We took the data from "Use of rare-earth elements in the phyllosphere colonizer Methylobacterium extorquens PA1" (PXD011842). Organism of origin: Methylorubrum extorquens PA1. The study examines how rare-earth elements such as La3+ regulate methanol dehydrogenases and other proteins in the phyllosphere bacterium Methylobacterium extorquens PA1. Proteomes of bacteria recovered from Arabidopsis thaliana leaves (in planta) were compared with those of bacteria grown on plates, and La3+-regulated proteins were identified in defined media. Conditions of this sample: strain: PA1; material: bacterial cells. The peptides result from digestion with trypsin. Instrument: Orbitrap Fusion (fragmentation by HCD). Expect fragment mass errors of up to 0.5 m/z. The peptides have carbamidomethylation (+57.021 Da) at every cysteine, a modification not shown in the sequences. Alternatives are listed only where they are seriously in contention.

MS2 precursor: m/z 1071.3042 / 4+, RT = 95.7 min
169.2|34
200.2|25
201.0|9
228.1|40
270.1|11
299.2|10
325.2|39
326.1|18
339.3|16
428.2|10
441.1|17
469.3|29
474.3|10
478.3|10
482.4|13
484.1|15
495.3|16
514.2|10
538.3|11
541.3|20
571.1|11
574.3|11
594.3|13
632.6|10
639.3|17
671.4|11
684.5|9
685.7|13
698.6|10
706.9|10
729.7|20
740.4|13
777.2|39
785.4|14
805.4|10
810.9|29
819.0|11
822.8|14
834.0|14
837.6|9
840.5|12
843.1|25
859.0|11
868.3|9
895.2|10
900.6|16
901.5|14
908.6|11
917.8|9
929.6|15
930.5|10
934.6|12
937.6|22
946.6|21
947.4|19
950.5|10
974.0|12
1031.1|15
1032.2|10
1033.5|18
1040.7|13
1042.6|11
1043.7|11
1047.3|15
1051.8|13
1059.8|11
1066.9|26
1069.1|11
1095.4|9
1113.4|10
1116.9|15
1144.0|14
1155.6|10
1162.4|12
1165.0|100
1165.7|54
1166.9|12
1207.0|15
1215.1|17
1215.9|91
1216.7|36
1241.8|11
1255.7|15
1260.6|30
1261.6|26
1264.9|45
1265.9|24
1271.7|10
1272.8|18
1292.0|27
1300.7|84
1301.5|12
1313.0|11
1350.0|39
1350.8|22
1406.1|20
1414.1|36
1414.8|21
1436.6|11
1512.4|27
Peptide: NIAGLADQYLSNPVQVAVTPVATTAERVDQQVIFCHTGAK
Conf.: 0.90
Runners-up: none in contention
Molecular formula: C187H301N53O60S | Share of listed intensity explained: 26% | Backbone bonds with an ion: 12 of 39 | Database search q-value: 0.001 | Protein: DEAD-box ATP-dependent RNA helicase RhpA (Mchl_2794, B7KPP7) | Species: Methylorubrum extorquens | Precursor neutral mass: 4281.188 Da | Stretches of unproven order: N1-I2, G4-L5, A6-Y9, L10-N12, P13-V14, V16-A17, P20-T23, T24-E26, R27-K40
Ions assigned: 200.2 a2 or y2-H2O, 228.1 b2, 299.2 b3, 469.3 b5, 495.3 y5-H2O, 777.2 y21^3+, 946.6 b9, 1042.6 b10-NH3, 1162.4 b23^2+, 1165.0 y21^2+, 1215.1 y22^2+, 1260.6 b12, 1261.6 b12 isotope, 1264.9 y23^2+, 1313.0 b26^2+, 1350.0 y25^2+, 1414.1 y26^2+